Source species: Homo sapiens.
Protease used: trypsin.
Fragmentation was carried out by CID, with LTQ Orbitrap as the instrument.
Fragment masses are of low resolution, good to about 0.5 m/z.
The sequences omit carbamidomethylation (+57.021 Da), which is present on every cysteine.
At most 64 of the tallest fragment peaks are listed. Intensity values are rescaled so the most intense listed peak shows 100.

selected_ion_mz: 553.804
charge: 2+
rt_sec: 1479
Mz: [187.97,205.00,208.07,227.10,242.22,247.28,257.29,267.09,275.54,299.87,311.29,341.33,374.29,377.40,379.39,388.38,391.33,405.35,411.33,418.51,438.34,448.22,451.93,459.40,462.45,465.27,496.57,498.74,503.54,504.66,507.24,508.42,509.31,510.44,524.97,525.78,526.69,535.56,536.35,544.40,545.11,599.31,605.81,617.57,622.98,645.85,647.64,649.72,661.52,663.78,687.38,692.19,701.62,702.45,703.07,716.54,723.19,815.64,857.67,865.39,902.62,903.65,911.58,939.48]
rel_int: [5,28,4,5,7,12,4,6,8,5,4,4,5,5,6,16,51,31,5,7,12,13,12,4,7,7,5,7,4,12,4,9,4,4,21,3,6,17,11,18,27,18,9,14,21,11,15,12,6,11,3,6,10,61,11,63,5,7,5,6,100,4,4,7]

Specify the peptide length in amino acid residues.
It has 8 residues.

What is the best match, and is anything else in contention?
KIYPTIWW (0.95)

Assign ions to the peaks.
b2 at 242.22; a3 at 377.40; b3-NH3 at 388.38; y2 at 391.33; b3 at 405.35; b7++ at 451.93; prec-H2O++ at 545.11; y5 at 702.45; b6 at 716.54; b7 at 902.62; b7 isotope at 903.65

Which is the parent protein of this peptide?
Glucose-6-phosphate 1-dehydrogenase (G6PD, P11413), residues 47 to 54.